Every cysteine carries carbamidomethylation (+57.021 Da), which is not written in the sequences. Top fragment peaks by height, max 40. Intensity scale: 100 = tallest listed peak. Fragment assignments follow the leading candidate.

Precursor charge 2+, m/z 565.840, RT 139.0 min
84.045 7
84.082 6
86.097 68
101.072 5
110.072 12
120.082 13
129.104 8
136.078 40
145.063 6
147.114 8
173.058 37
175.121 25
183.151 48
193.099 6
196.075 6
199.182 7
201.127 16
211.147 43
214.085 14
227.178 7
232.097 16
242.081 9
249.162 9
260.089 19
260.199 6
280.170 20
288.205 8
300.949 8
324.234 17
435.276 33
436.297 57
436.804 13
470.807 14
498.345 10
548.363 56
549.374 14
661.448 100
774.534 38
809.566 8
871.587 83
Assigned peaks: 175.121 = y1; 288.205 = y2; 435.276 = y3; 548.363 = y4; 661.448 = y5; 774.534 = y6; 871.587 = y7; 436.297 = y7(2+); 173.058 = b2; 260.089 = b3; 470.807 = y8-H2O(2+); 242.081 = b3-H2O; 145.063 = a2; 232.097 = a3; 183.151 = PL-CO internal; 199.182 = LL-CO internal; 211.147 = PL internal; 227.178 = LL internal; 324.234 = PLL internal; 86.097 = immonium L/I; 120.082 = immonium F
Proposed peptide: DGSPLLLFLR
Assignment confidence: almost certain, 99%
Alternative assignments: none
Modifications: none
Chemical formula: C53H87N13O14
Theoretical neutral mass: 1129.6495 Da
Explained intensity: 77%
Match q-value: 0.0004
Organism: Homo sapiens
Residues whose order the peaks leave open: D1-G2

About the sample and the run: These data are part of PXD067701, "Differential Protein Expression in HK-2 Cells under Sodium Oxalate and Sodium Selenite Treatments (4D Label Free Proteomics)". Sample origin: Homo sapiens. Sample conditions: strain: HK-2; material: cells; treatment: sodium oxalate. Protease used: trypsin. For these measurements the instrument was Q Exactive and fragmentation was done by HCD.